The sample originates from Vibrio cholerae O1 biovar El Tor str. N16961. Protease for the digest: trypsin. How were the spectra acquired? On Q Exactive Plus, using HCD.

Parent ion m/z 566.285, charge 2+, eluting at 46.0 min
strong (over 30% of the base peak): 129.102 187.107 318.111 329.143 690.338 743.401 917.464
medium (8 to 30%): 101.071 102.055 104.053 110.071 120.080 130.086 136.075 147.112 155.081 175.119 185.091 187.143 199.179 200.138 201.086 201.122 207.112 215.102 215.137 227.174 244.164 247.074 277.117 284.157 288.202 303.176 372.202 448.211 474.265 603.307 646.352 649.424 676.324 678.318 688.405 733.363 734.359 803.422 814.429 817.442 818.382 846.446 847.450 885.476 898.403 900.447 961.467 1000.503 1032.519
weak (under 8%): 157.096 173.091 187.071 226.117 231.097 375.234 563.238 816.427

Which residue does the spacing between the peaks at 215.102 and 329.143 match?
The separation is 114.041, consistent with asparagine (N) at residue mass 114.043.

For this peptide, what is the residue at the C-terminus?
Arginine, written R.

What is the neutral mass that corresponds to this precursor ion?
The expression (m/z − 1.00728) × 2 evaluates to 1130.555 Da.

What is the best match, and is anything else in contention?
DVNLSEGEIR
Estimated confidence: 0.99

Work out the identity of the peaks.
y1 175.119, y2 288.202, y4 474.265, y5 603.307, y6 690.338, y7 803.422, y8 917.464, b2 215.102, b3 329.143, a2 187.107, imm. E 102.055

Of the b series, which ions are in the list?
b2 and b3.